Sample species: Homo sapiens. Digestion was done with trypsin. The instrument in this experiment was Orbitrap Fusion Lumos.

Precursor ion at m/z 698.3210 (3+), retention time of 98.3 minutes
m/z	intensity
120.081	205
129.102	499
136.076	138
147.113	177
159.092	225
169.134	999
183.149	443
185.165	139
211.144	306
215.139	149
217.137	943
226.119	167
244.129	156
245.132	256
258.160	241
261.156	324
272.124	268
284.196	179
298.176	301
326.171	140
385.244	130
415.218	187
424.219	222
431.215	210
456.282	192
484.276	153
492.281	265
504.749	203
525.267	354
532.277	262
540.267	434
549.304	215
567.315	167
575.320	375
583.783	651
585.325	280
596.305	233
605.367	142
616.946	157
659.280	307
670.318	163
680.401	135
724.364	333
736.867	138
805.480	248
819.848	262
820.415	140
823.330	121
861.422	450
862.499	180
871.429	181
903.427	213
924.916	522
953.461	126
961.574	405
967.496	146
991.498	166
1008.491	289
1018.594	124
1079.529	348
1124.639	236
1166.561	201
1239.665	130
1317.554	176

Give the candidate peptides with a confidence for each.
LMPLSSFC[Trioxidation]SAFHQATYNK - strong

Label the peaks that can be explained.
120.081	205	imm F
129.102	499	y_1-H2O
136.076	138	imm Y
147.113	177	y_1
159.092	225	n/a
169.134	999	n/a
183.149	443	internal-PL-CO
185.165	139	n/a
211.144	306	internal-PL
215.139	149	n/a
217.137	943	a_2
226.119	167	n/a
244.129	156	y_2-NH3
245.132	256	b_2
258.160	241	n/a
261.156	324	y_2
272.124	268	n/a
284.196	179	n/a
298.176	301	internal-PLS
326.171	140	n/a
385.244	130	n/a
415.218	187	n/a
424.219	222	y_3
431.215	210	y_7++
456.282	192	n/a
484.276	153	n/a
492.281	265	n/a
504.749	203	y_8++
525.267	354	y_4
532.277	262	internal-PLSSF
540.267	434	y_9++
549.304	215	n/a
567.315	167	n/a
575.320	375	n/a
583.783	651	y_10++
585.325	280	n/a
596.305	233	y_5
605.367	142	n/a
616.946	157	y_16+++
659.280	307	y_11++
670.318	163	n/a
680.401	135	n/a
724.364	333	y_6
736.867	138	n/a
805.480	248	n/a
819.848	262	y_14++
820.415	140	n/a
823.330	121	n/a
861.422	450	y_7
862.499	180	n/a
871.429	181	n/a
903.427	213	n/a
924.916	522	y_16++
953.461	126	n/a
961.574	405	n/a
967.496	146	n/a
991.498	166	n/a
1008.491	289	y_8
1018.594	124	n/a
1079.529	348	y_9
1124.639	236	n/a
1166.561	201	y_10
1239.665	130	n/a
1317.554	176	y_11